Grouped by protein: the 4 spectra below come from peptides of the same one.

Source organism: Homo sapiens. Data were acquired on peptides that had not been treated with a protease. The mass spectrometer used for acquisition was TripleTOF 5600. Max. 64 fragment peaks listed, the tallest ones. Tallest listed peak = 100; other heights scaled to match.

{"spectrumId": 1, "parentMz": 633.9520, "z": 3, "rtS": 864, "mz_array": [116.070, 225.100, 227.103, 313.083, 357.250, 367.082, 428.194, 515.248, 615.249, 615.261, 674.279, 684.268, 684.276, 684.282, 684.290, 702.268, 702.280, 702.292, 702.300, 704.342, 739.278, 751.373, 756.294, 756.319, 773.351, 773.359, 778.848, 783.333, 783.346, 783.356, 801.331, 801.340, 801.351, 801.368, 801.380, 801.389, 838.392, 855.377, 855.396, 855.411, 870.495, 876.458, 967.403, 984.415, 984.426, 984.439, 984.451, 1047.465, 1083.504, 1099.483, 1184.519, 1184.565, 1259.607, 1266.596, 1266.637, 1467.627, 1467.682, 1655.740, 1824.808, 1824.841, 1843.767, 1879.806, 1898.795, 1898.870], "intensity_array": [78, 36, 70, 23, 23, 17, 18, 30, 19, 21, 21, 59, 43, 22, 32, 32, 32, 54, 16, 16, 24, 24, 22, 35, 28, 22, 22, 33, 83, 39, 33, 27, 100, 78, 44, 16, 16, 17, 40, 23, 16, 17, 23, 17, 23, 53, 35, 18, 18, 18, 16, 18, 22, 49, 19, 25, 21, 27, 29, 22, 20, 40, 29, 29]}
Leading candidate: HSFGADSVPANTENEVEP
Confidence in the match: 0.99
Explained peaks:
  116.070 y1
  225.100 b2
  227.103 y2-H2O
  615.249 b6
  674.279 a7
  684.276 b7-H2O
  702.280 b7
  773.351 a8
  778.848 b15++
  783.346 b8-H2O
  801.351 b8
  984.426 y9-H2O
  1083.504 b11
  1099.483 y10
  1184.519 b12
  1655.740 b16

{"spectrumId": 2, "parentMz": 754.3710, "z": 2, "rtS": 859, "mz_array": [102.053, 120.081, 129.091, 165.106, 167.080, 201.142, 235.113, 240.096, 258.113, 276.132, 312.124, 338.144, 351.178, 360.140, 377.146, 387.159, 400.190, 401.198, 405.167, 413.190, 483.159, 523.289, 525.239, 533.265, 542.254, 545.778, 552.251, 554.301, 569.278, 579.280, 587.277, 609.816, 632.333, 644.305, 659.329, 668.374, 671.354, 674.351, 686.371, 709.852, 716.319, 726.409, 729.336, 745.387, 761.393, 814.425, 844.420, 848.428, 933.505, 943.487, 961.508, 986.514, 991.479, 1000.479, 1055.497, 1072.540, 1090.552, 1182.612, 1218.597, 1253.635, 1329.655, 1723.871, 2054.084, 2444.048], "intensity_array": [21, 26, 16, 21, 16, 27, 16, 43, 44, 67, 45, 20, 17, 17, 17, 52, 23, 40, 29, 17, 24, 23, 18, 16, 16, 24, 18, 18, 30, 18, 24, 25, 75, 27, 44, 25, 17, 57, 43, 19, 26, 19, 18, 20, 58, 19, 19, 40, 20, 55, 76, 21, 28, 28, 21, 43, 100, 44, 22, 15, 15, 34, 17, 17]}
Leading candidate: FQEKVESLEQEAA
Confidence in the match: 0.99
Explained peaks:
  102.053 imm(E)
  120.081 imm(F)
  240.096 internal QE-H2O
  258.113 internal QE
  276.132 b2
  387.159 b3-H2O
  400.190 y4-H2O
  405.167 b3
  533.265 b4
  545.778 b9++
  609.816 b10++
  632.333 b5
  674.351 b11++
  709.852 b12++
  729.336 y7-H2O
  745.387 parent-H2O++
  761.393 b6
  848.428 b7
  933.505 a8
  943.487 b8-H2O
  961.508 b8
  1072.540 b9-H2O
  1090.552 b9
  1218.597 b10
  1329.655 b11-H2O

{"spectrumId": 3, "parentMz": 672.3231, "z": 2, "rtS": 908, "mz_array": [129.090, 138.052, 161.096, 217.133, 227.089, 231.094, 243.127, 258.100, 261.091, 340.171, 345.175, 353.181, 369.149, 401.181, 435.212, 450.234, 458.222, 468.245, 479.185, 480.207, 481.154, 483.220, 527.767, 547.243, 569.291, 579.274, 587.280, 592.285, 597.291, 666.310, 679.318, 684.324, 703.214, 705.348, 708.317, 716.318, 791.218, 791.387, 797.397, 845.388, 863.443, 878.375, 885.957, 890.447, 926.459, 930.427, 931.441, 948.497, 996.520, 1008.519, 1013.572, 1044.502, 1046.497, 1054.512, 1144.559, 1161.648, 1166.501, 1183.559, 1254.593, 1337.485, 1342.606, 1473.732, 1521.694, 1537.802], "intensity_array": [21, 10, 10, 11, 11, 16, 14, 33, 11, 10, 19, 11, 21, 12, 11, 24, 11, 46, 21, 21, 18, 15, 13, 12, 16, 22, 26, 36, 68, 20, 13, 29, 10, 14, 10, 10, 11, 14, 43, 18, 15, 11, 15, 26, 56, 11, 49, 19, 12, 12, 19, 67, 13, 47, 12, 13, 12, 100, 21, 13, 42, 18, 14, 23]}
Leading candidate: (-17.03)-QEKVESLEQEAA
Confidence in the match: 0.99
Explained peaks:
  161.096 y2
  401.181 y4-NH3
  450.234 b4-H2O
  458.222 internal SLEQ
  468.245 b4
  527.767 b9++
  547.243 y5
  569.291 a5
  579.274 b5-H2O
  592.285 b10++
  597.291 b5
  666.310 b6-H2O
  684.324 b6
  797.397 b7
  926.459 b8
  1054.512 b9
  1166.501 b10-NH3
  1183.559 b10
  1254.593 b11

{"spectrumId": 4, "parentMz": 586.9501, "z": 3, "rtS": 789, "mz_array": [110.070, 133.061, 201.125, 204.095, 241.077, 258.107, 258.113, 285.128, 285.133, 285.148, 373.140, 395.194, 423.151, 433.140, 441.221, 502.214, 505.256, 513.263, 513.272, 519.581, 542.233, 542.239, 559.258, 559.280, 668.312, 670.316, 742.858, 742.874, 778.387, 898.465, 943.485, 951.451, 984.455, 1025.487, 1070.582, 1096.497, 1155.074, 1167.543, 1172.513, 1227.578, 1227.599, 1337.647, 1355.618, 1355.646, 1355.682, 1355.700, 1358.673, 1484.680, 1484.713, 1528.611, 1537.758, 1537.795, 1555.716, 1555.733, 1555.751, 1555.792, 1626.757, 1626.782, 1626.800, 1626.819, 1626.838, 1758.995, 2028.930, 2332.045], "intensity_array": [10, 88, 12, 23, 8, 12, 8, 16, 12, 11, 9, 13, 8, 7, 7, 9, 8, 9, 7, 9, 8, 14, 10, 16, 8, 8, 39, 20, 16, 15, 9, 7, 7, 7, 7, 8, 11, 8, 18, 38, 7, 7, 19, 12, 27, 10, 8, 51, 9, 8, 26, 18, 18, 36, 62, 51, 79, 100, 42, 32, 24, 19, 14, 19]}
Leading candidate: HFQEKVESLEQEAAN
Confidence in the match: 0.99
Explained peaks:
  110.070 imm(H)
  133.061 y1
  204.095 y2
  258.107 y3-NH3
  285.133 b2
  395.194 b3-H2O
  441.221 b7-NH3++
  542.233 b4
  670.316 b5
  742.858 b12++
  778.387 b13++
  898.465 b7
  1227.599 b10
  1337.647 b11-H2O
  1355.646 b11
  1484.713 b12
  1537.758 b13-H2O
  1555.733 b13
  1626.782 b14

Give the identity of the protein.
Amyloid-beta precursor protein (APP, P05067).

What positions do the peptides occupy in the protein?
HFQEKVESLEQEAAN (434-448), FQEKVESLEQEAA (435-447), QEKVESLEQEAA (436-447), HSFGADSVPANTENEVEP (622-639).

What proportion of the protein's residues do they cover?
Covered: 33 of 770 residues = 4%.